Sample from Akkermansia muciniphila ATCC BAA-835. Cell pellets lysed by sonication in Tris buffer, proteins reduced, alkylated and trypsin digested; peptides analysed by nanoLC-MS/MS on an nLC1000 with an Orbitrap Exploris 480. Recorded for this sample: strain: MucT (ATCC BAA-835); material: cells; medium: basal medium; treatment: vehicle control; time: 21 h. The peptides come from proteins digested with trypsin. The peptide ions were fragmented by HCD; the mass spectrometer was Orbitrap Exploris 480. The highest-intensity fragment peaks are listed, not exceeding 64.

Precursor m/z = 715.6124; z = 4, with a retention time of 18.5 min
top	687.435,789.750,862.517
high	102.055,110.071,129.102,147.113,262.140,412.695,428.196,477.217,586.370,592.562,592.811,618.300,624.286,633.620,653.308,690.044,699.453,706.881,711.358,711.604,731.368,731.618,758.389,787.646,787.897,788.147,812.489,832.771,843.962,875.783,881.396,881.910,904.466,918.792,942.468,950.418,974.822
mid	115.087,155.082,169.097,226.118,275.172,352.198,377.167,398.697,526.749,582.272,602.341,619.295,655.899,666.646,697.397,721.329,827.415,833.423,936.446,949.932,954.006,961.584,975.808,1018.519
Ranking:
#1 RMVNEGHEVGNHTWNHVYLSKVPR, probability 90%
Modifications: none
Error: +2.0 ppm
Backbone bonds with an ion: 8 of 23
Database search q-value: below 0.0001
Protein match: Polysaccharide deacetylase (Amuc_1500, B2UL49)
Organism: Akkermansia muciniphila
Marked peaks: 102.055 E immonium, 110.071 H immonium, 412.695 b(7)(2+), 477.217 b(8)(2+), 526.749 b(9)(2+), 586.370 y(5), 633.620 b(16)(3+), 666.646 b(17)(3+), 699.453 y(6), 711.358 parent-NH3(4+), 711.604 parent-NH3(4+) M+1, 862.517 y(7), 881.396 b(15)(2+), 904.466 y(15)(2+), 949.932 b(16)(2+), 954.006 y(16)(2+), 961.584 y(8), 1018.519 y(17)(2+)